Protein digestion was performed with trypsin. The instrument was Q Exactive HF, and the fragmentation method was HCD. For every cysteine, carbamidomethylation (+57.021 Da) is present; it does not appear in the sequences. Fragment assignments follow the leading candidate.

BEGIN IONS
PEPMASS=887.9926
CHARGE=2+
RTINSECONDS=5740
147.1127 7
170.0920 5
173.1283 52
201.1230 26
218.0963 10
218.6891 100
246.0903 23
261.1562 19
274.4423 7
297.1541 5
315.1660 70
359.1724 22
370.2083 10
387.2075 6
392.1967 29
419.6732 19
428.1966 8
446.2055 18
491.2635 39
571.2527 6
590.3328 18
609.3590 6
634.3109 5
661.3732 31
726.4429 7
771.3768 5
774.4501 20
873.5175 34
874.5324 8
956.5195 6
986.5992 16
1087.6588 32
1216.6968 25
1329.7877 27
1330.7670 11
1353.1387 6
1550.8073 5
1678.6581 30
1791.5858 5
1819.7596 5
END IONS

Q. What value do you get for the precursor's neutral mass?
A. 1773.971 Da, calculated as (m/z − 1.00728) × 2.

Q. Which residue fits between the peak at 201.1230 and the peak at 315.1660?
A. Observed 114.0430, residue mass 114.0429, matched to asparagine (N).

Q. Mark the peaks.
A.
- 147.11: y1
- 173.13: a2
- 201.12: b2
- 218.10: internal NM-CO
- 246.09: internal NM
- 261.16: y2
- 297.15: b3-H2O
- 315.17: b3
- 359.17: internal NML
- 392.20: y3
- 428.20: b4-H2O
- 446.21: b4
- 491.26: y4
- 590.33: y5
- 661.37: y6
- 771.38: b7-H2O
- 774.45: y7
- 873.52: y8
- 986.60: y9
- 1087.66: y10
- 1216.70: y11
- 1329.79: y12

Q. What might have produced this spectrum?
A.
- TVNMLETIVLAVVMNK, 0.99

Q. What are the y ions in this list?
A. y1, y2, y3, y4, y5, y6, y7, y8, y9, y10, y11 and y12.

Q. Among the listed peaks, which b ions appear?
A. b2, b3 and b4.

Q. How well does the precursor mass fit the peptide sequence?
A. Theory gives m/z 887.9939; the error is then -1.5 ppm.